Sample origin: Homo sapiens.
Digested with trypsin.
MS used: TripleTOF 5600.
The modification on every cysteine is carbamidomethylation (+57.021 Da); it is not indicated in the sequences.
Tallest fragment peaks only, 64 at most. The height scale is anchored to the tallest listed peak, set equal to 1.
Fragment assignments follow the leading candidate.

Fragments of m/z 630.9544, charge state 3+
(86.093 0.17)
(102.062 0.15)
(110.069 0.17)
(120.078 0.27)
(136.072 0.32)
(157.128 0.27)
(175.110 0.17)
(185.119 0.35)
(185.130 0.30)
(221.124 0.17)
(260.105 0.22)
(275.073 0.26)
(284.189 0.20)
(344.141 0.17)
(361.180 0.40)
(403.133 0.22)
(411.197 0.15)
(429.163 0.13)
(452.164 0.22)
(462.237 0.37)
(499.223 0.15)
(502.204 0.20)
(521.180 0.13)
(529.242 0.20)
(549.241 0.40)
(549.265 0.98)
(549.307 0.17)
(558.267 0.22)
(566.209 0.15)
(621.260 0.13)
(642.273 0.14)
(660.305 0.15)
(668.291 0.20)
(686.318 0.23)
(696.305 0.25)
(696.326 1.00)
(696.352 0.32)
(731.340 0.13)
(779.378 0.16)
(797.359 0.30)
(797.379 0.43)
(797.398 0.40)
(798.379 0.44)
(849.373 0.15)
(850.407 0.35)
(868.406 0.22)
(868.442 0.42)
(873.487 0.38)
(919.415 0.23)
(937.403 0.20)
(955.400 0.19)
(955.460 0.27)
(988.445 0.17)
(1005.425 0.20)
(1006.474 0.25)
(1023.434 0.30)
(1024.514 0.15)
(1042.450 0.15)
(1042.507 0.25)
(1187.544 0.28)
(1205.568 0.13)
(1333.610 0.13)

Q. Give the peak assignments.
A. 361.18 y(3)+, 462.24 y(4)+, 549.27 y(5)+, 696.33 y(6)+, 797.38 y(7)+, 868.41 y(8)+, 955.46 y(9)+, 1333.61 y(12)+, 185.13 b(2)+, 558.27 b(5)+, 686.32 b(6)+, 779.38 y(7)-H2O+, 850.41 y(8)-H2O+, 1187.54 y(11)-H2O+, 919.42 b(8)-NH3+, 502.20 int(VNCQ), 798.38 y(7)+ isotope

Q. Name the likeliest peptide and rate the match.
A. ALVNCQYSSATFSTGER
ID confidence: 99%

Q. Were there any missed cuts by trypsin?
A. It has none.

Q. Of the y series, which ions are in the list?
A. y3, y4, y5, y6, y7, y8, y9 and y12.

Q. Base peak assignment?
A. The ion at m/z 696.326 is y(6)+, corresponding to the last 6 residues (FSTGER), charge 1+.